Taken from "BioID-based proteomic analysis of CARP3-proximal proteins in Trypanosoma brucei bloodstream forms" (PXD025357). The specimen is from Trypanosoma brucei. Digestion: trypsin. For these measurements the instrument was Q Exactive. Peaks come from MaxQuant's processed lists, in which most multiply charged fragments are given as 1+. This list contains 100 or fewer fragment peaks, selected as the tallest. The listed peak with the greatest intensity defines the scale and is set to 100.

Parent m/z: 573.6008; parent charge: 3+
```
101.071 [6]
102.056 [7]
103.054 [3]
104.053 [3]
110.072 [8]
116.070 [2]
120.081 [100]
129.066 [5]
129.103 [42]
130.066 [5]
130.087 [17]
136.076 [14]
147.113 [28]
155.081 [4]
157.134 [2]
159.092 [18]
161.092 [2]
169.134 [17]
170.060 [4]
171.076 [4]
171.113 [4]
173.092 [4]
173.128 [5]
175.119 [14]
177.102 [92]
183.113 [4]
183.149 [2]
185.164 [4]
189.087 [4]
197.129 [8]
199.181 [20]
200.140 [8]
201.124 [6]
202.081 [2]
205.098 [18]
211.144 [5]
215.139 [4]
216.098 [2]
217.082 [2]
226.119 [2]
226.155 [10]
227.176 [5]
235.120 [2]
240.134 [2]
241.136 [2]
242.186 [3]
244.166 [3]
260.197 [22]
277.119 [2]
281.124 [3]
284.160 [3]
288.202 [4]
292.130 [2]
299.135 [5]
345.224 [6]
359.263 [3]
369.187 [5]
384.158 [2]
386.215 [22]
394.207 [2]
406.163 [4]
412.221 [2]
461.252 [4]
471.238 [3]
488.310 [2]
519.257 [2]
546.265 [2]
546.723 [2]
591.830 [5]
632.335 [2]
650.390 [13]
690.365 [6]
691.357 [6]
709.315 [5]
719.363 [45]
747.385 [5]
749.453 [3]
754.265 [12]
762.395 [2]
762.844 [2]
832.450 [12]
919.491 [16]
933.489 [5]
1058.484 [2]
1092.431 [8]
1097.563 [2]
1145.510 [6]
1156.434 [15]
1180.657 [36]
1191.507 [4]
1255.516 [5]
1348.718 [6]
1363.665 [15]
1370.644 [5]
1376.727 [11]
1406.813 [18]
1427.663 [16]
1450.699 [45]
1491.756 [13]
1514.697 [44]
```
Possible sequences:
- GFSGGMRDM[+15.9949]FEEVLK: uncertain, 60%
- GFSGGM[+15.9949]RDMFEEVLK: outside chance, 35%
Too few site-determining ions to place the modification firmly.
Protein match: Acetyl-CoA carboxylase, putative (Tb08.10K10.720, Q57YR7) | Position in protein: 1900-1914 | Organism: Trypanosoma brucei | Measured neutral mass: 1717.781 Da
Ion assignments under the best match:
mz,ion
120.081,immonium F
177.102,a2
1450.699,y13-CH4SO
1514.697,y13
129.103,y1-H2O
147.113,y1
260.197,y2
205.098,b2
130.087,y1-NH3
1427.663,y12
1363.665,y12-CH4SO
102.056,immonium E
747.385,y6-NH3
1370.644,y11
406.163,internal FEE
242.186,y2-H2O
359.263,y3
104.053,immonium M
488.310,y4
292.130,b3
202.081,internal SGG